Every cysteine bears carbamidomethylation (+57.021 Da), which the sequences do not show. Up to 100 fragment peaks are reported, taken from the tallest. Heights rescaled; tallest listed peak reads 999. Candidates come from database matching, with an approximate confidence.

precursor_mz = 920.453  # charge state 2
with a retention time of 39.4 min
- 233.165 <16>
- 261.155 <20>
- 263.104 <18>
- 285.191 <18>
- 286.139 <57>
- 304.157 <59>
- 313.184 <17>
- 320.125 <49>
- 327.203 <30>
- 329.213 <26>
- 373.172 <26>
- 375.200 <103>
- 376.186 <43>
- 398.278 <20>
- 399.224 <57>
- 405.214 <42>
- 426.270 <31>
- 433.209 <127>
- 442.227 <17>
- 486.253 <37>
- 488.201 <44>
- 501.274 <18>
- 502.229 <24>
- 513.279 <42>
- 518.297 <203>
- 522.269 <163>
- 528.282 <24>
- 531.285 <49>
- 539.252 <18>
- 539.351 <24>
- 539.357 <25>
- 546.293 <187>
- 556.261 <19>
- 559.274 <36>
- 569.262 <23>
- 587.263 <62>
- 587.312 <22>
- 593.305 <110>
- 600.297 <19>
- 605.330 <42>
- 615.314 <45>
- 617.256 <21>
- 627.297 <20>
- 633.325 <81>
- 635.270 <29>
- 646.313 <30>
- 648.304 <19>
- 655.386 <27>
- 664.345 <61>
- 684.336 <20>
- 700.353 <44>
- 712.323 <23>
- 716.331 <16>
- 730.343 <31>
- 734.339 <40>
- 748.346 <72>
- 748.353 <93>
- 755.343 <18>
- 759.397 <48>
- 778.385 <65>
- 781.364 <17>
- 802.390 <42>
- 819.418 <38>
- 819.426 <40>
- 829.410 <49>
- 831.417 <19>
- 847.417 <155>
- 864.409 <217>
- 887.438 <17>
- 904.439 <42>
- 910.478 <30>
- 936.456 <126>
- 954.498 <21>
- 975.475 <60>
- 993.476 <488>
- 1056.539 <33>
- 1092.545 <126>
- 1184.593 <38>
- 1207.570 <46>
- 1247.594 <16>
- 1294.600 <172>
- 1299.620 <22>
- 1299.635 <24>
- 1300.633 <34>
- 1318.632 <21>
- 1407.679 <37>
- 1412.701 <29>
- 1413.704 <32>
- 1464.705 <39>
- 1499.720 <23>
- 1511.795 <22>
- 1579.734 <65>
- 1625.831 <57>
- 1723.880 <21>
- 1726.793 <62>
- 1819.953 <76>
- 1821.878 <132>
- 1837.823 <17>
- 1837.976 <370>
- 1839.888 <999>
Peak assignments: 304.16 y2 | 375.20 y3 | 522.27 y4 | 593.31 y5 | 664.35 y6 | 778.39 y7 | 936.46 y9 | 993.48 y10 | 1092.55 y11 | 1207.57 y12 | 1294.60 y13 | 1407.68 y14 | 1464.71 y15 | 1579.73 y16 | 1726.79 y17 | 376.19 b3 | 433.21 b4 | 546.29 b5 | 633.33 b6 | 748.35 b7 | 847.42 b8 | 904.44 b9 | 975.48 b10 | 1247.59 b13 | 1318.63 b14 | 781.36 y16-H2O^2+ | 528.28 b5-H2O | 615.31 b6-H2O | 730.34 b7-H2O | 829.41 b8-H2O | 1300.63 b14-H2O | 233.17 a2 | 405.21 a4 | 518.30 a5 | 605.33 a6 | 819.43 a8 | 1839.89 precursor | 263.10 int FD | 286.14 int DGL | 320.13 int FDG | 373.17 int DGLS
Rank 1: LFDGLSDVGASNAAFAER
Estimated probability: 0.99
Calculated monoisotopic mass: 1838.8799 Da
Intensity explained: 64%
Bond coverage: 16 of 17
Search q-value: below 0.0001
Species: Caulobacter vibrioides

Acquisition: Derived from Caulobacter vibrioides NA1000. Recorded for this sample: strain: NA1000; material: whole cells. The proteins were cleaved with trypsin. The instrument was timsTOF Pro.